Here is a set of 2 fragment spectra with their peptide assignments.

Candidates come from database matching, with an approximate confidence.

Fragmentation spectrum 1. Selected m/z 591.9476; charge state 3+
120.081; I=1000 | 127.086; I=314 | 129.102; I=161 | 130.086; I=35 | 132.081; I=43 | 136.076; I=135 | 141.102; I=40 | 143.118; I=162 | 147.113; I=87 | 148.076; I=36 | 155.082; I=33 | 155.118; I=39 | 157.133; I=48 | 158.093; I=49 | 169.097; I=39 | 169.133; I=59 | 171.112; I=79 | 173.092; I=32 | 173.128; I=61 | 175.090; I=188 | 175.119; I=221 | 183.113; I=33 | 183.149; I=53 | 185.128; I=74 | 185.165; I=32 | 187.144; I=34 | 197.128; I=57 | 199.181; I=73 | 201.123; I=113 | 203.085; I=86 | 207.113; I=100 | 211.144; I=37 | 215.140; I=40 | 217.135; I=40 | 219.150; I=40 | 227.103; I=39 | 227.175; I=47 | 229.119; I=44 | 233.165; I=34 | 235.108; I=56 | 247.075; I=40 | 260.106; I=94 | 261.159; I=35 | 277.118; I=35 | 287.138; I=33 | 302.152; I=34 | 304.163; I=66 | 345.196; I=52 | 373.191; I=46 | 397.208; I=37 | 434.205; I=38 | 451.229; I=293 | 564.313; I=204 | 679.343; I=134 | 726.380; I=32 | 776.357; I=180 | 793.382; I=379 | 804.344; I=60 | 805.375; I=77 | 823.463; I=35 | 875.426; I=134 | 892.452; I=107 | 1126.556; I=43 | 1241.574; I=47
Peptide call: AMGIM[Oxidation]NSFLNDIFER - 0.99
PTMs: oxidation on M5
Elemental formula: C77H120N20O24S2
Precursor mass error: -0.9 ppm
Share of listed intensity explained: 61%
Backbone bonds with an ion: 9 of 14
Stretches of unproven order: A1-M2, M5-L9
Ions assigned:
120.081; I=1000 imm F | 127.086; I=314 unassigned | 129.102; I=161 unassigned | 130.086; I=35 unassigned | 132.081; I=43 unassigned | 136.076; I=135 unassigned | 141.102; I=40 unassigned | 143.118; I=162 int. GI-28 | 147.113; I=87 unassigned | 148.076; I=36 unassigned | 155.082; I=33 unassigned | 155.118; I=39 unassigned | 157.133; I=48 unassigned | 158.093; I=49 y1-17 | 169.097; I=39 unassigned | 169.133; I=59 unassigned | 171.112; I=79 int. GI | 173.092; I=32 unassigned | 173.128; I=61 unassigned | 175.090; I=188 a2 | 175.119; I=221 y1 | 183.113; I=33 unassigned | 183.149; I=53 unassigned | 185.128; I=74 unassigned | 185.165; I=32 unassigned | 187.144; I=34 unassigned | 197.128; I=57 unassigned | 199.181; I=73 unassigned | 201.123; I=113 int. DI-28 | 203.085; I=86 b2 | 207.113; I=100 int. SF-28 | 211.144; I=37 unassigned | 215.140; I=40 unassigned | 217.135; I=40 unassigned | 219.150; I=40 unassigned | 227.103; I=39 unassigned | 227.175; I=47 unassigned | 229.119; I=44 int. DI | 233.165; I=34 int. FL-28 | 235.108; I=56 int. SF | 247.075; I=40 unassigned | 260.106; I=94 b3 | 261.159; I=35 int. FL | 277.118; I=35 int. FE | 287.138; I=33 y2-17 | 302.152; I=34 int. MGI | 304.163; I=66 y2 | 345.196; I=52 a4 | 373.191; I=46 b4 | 397.208; I=37 unassigned | 434.205; I=38 y3-17 | 451.229; I=293 y3 | 564.313; I=204 y4 | 679.343; I=134 y5 | 726.380; I=32 unassigned | 776.357; I=180 y6-17 | 793.382; I=379 y6 | 804.344; I=60 unassigned | 805.375; I=77 unassigned | 823.463; I=35 unassigned | 875.426; I=134 unassigned | 892.452; I=107 unassigned | 1126.556; I=43 unassigned | 1241.574; I=47 unassigned

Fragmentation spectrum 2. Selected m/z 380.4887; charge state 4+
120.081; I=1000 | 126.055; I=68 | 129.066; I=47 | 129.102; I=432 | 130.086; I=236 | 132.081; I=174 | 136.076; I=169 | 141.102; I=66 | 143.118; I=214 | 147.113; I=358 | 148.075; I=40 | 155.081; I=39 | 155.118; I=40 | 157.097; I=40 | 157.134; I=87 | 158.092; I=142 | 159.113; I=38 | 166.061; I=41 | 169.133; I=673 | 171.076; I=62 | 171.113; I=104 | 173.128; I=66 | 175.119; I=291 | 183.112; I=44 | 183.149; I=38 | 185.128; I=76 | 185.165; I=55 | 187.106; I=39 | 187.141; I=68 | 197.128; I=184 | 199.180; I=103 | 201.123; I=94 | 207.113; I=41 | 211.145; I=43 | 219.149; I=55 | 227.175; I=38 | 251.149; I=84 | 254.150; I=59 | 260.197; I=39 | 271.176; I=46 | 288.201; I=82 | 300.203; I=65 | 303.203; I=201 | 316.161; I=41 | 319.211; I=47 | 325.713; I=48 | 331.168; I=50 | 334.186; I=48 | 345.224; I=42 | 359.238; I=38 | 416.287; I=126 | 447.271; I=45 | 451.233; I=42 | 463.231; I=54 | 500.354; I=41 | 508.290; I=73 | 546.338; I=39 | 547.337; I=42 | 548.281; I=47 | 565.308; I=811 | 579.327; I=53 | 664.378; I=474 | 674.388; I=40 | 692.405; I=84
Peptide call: LLIHQSLAGGIIGVK - 0.90
PTMs: none
Elemental formula: C70H123N19O18
Precursor mass error: -2.4 ppm
Share of listed intensity explained: 19%
Backbone bonds with an ion: 5 of 14
Stretches of unproven order: I3-S6, L7-I11, G13-V14
Ions assigned:
120.081; I=1000 unassigned | 126.055; I=68 unassigned | 129.066; I=47 unassigned | 129.102; I=432 y1-18 | 130.086; I=236 y1-17 | 132.081; I=174 unassigned | 136.076; I=169 unassigned | 141.102; I=66 unassigned | 143.118; I=214 unassigned | 147.113; I=358 y1 | 148.075; I=40 unassigned | 155.081; I=39 unassigned | 155.118; I=40 unassigned | 157.097; I=40 unassigned | 157.134; I=87 unassigned | 158.092; I=142 unassigned | 159.113; I=38 unassigned | 166.061; I=41 unassigned | 169.133; I=673 unassigned | 171.076; I=62 unassigned | 171.113; I=104 unassigned | 173.128; I=66 unassigned | 175.119; I=291 unassigned | 183.112; I=44 unassigned | 183.149; I=38 unassigned | 185.128; I=76 unassigned | 185.165; I=55 unassigned | 187.106; I=39 unassigned | 187.141; I=68 unassigned | 197.128; I=184 unassigned | 199.180; I=103 a2 | 201.123; I=94 unassigned | 207.113; I=41 unassigned | 211.145; I=43 unassigned | 219.149; I=55 unassigned | 227.175; I=38 b2 | 251.149; I=84 unassigned | 254.150; I=59 unassigned | 260.197; I=39 unassigned | 271.176; I=46 unassigned | 288.201; I=82 unassigned | 300.203; I=65 unassigned | 303.203; I=201 y3 | 316.161; I=41 unassigned | 319.211; I=47 unassigned | 325.713; I=48 unassigned | 331.168; I=50 unassigned | 334.186; I=48 unassigned | 345.224; I=42 unassigned | 359.238; I=38 unassigned | 416.287; I=126 y4 | 447.271; I=45 unassigned | 451.233; I=42 unassigned | 463.231; I=54 unassigned | 500.354; I=41 unassigned | 508.290; I=73 unassigned | 546.338; I=39 unassigned | 547.337; I=42 unassigned | 548.281; I=47 unassigned | 565.308; I=811 unassigned | 579.327; I=53 unassigned | 664.378; I=474 unassigned | 674.388; I=40 unassigned | 692.405; I=84 b6

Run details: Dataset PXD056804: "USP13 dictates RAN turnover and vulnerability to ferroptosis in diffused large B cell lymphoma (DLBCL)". Species of origin: Homo sapiens. HEK293T lysates or USP13 co-IP beads were reduced (DTT), alkylated (IAM), trypsin digested and desalted. Label-free nanoLC (Easy-nLC1200, C18, 66 min gradient) on a Q Exactive with HCD, MaxQuant search. The sample: strain: HEK293T; material: cells; genotype: empty vector; medium: DMEM with 10% fetal bovine serum; time: 48 h after transfection. Digestion was done with trypsin. How were the spectra acquired? On Q Exactive, using HCD.